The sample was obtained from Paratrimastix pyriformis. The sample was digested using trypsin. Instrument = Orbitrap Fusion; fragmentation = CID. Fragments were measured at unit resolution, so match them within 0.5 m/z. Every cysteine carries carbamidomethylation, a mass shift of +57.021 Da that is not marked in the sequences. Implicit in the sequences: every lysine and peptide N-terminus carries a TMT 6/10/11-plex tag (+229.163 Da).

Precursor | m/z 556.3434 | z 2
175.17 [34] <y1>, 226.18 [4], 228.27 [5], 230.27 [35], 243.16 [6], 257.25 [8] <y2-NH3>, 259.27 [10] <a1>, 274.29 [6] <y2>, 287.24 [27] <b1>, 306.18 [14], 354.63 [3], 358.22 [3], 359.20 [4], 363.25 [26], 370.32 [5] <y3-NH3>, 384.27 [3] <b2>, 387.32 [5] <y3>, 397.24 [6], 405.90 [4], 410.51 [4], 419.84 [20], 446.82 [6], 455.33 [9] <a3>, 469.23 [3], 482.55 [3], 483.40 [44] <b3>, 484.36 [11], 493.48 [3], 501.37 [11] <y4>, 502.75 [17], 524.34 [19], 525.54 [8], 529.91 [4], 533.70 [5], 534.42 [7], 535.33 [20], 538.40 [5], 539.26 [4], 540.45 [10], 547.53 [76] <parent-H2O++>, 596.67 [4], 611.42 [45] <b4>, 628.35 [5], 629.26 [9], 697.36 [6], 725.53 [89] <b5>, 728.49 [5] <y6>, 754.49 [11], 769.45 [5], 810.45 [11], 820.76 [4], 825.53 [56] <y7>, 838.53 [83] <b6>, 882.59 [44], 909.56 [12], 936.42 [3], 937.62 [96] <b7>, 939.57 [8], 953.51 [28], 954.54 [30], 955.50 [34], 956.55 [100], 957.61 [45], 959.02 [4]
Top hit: GPVQNLVR [near certain]
PTMs: only the fixed ones | Molecular formula: C46[13C]4H87N14[15N]O13 | Calculated mass: 1110.6712 Da | Protein: DNA-directed RNA polymerase subunit beta (PAPYR_7509, A0ABQ8UHD9) | Position in protein: 1070-1077